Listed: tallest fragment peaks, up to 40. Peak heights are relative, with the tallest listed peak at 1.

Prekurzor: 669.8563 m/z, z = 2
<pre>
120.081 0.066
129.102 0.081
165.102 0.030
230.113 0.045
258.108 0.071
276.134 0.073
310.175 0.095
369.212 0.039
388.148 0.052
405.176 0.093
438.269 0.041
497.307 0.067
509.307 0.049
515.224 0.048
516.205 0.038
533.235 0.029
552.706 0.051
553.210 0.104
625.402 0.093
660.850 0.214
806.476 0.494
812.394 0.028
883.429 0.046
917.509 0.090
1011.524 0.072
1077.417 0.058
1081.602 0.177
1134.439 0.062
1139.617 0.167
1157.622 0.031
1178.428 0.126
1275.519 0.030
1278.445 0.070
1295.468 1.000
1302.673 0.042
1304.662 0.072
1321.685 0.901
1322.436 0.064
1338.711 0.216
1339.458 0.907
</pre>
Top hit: QEFQPSIAKKY, 99%
Matched intensity: 36%
Cleavages seen: 7 of 10
Stretches of unproven order: Q1-E2, P5-I7
Fragment ions: imm(F) 120.081; a2 230.113; b2 258.108; y2 310.175; internal-PSIA 369.212; b3-NH3 388.148; b3 405.176; y3 438.269; internal-PSIAK 497.307; y4 509.307; b4-H2O 515.224; b4-NH3 516.205; b4 533.235; internal-PSIAKK 625.402; prec-H2O 2+ 660.850; y7 806.476; b7-H2O 812.394; b8-H2O 883.429; y8-NH3 917.509; b9-H2O 1011.524; y9 1081.602; b10-H2O 1139.617; b10 1157.622

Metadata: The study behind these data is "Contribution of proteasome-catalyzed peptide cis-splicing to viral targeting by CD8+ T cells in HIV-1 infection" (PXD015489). The biological source of the sample is Homo sapiens. Experimental condition: strain: C8166; material: T cell line cells; treatment: uninfected; extract: HLA class I-bound peptides (W6/32 immunoprecipitation). Peptides analyzed as is, no protease digest. Measured on Orbitrap Fusion Lumos.